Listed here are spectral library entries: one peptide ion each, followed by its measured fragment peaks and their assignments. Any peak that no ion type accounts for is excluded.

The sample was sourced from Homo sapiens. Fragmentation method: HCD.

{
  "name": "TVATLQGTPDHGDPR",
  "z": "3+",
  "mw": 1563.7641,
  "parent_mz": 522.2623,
  "peaks": [[173.093, 13, "AT internal"], [173.129, 460, "a2"], [175.119, 58, "y1"], [201.124, 164, "b2"], [242.150, 14, "LQ internal"], [254.163, 23, "y2-H2O"], [255.144, 16, "y2-NH3"], [272.172, 999, "y2"], [310.114, 11, "DHG internal"], [355.198, 18, "b4-H2O"], [373.209, 13, "b4"], [468.283, 18, "b5-H2O"], [581.280, 15, "y5"], [682.832, 17, "y13++"], [793.363, 33, "y7"], [951.428, 17, "y9"]]
}
Confidence: almost certain, 99%

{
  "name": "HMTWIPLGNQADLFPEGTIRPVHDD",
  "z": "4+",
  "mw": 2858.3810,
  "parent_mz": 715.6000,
  "peaks": [[110.072, 130, "imm H"], [120.082, 332, "imm F"], [268.167, 56, "PLG internal"], [269.108, 240, "b2"], [386.134, 60, "y3"], [510.272, 248, "PLGNQ internal"], [556.237, 49, "b4"], [581.305, 65, "PLGNQA internal"], [582.254, 152, "y5"], [618.307, 456, "y11++"], [625.313, 70, "b11++"], [641.327, 196, "a5"], [651.315, 157, "b5-H2O"], [669.323, 999, "b5"], [691.845, 169, "y12++"], [731.030, 57, "y20+++"], [805.902, 75, "y14++"], [841.420, 200, "y15++"], [851.462, 49, "a7"], [879.460, 265, "b7"], [936.477, 71, "b8"], [1009.501, 105, "y9"], [1235.604, 351, "y11"]]
}
Confidence: highly likely, 90%

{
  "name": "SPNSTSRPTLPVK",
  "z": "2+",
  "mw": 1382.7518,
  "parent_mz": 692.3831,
  "peaks": [[129.102, 159, "y1-H2O"], [130.086, 213, "y1-NH3"], [147.113, 425, "y1"], [157.097, 140, "a2"], [169.133, 146, "PV-CO internal"], [185.092, 122, "b2"], [197.128, 142, "PV internal"], [212.103, 51, "PN internal"], [246.181, 112, "y2"], [281.124, 41, "b3-H2O"], [299.134, 69, "b3"], [325.223, 48, "y3-H2O"], [343.234, 883, "y3"], [358.171, 23, "a4"], [368.156, 21, "b4-H2O"], [386.168, 80, "b4"], [464.729, 47, "b9++"], [469.199, 40, "b5-H2O"], [512.264, 84, "b10-H2O++"], [521.270, 181, "b10++"], [543.317, 51, "y10++"], [569.796, 245, "b11++"], [591.831, 26, "y11-NH3++"], [600.339, 126, "y11++"], [619.327, 97, "b12++"], [648.867, 275, "y12++"], [654.424, 108, "y6"], [683.378, 224, "p-H2O++"], [683.872, 266, "p-NH3++"], [730.349, 160, "b7"], [810.521, 25, "y7"], [897.551, 161, "y8"], [928.453, 105, "b9"], [1013.537, 352, "a10"], [1023.515, 42, "b10-H2O"], [1024.510, 61, "b10-NH3"], [1041.530, 999, "b10"], [1085.638, 174, "y10"], [1199.671, 228, "y11"], [1209.658, 175, "a12"], [1237.651, 400, "b12"]]
}
Confidence: almost certain, 99%